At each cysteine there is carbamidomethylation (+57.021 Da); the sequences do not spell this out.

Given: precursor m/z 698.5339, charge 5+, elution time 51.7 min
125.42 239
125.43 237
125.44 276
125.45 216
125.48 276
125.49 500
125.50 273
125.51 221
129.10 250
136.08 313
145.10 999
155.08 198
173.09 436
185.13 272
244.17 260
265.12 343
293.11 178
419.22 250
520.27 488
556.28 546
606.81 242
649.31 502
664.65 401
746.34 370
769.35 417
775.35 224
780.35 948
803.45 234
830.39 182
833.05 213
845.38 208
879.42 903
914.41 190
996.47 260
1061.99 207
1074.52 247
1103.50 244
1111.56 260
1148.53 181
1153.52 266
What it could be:
1. TAPSGSEYRHPGASDRPQPTAMNSIVMETGNTK selected as M+1 (toss-up, 60%)
Observed mass: 3487.633 Da (M+1 peak)
Identified fragments:
ion	m/z
y4	419.22
y5	520.27
y6	649.31
y7	780.35
y8	879.42
b2	173.09
b19^2	996.47
b19^3	664.65
y1-18	129.10
b2-18	155.08
a2	145.10
EY-28 internal	265.12
EY internal	293.11
immonium Y	136.08

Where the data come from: In terms of species, the sample is from Homo sapiens. Protease: trypsin. Peptide fragmentation: HCD.